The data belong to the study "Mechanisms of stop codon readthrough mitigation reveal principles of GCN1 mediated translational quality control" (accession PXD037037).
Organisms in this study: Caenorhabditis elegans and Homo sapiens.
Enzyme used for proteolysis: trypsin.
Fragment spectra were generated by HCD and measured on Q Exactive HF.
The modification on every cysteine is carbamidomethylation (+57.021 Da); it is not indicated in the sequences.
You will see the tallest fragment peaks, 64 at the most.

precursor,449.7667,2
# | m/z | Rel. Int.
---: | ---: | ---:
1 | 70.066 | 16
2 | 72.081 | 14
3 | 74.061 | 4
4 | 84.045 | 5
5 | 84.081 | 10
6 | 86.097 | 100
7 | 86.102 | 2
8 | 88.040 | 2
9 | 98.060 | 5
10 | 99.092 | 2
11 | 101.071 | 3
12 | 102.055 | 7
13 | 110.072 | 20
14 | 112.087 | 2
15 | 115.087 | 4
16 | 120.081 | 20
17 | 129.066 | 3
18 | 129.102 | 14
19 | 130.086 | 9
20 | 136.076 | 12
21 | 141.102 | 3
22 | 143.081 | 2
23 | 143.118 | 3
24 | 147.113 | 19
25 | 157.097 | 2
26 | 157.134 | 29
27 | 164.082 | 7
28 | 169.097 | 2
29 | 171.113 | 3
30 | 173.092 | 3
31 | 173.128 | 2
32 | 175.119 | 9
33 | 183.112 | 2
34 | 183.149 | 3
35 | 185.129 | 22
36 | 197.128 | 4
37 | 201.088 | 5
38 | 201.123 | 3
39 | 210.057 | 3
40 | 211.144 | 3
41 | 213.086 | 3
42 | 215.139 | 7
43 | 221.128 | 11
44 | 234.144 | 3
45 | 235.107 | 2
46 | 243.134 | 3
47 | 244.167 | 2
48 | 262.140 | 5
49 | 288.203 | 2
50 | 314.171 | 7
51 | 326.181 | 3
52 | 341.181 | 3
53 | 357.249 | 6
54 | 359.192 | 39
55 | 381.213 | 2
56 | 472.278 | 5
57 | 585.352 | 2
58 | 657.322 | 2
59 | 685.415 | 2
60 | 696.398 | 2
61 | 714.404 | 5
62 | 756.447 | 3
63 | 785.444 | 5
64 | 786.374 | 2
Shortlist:
1. LAEILPDK	50%
2. IAELLPDK	50%
Mass alone cannot separate the I and L versions.
Precursor neutral mass: 897.519 Da
Ions assigned, taking the likeliest candidate: 86.097 is immonium L/I; 359.192 is y3; 157.134 is a2; 185.129 is b2; 147.113 is y1; 70.066 is immonium P; 129.102 is y1-H2O; 84.081 is immonium K-NH3; 130.086 is y1-NH3; 102.055 is immonium E; 215.139 is internal EI-CO; 314.171 is b3; 84.045 is immonium E-H2O; 262.140 is y2; 785.444 is y7; 472.278 is y4; 201.088 is internal AE; 714.404 is y6; 243.134 is internal EI; 213.086 is internal PD; 183.149 is internal LP-CO; 211.144 is internal LP; 173.092 is internal AE-CO; 341.181 is y3-H2O; 88.040 is immonium D; 696.398 is y6-H2O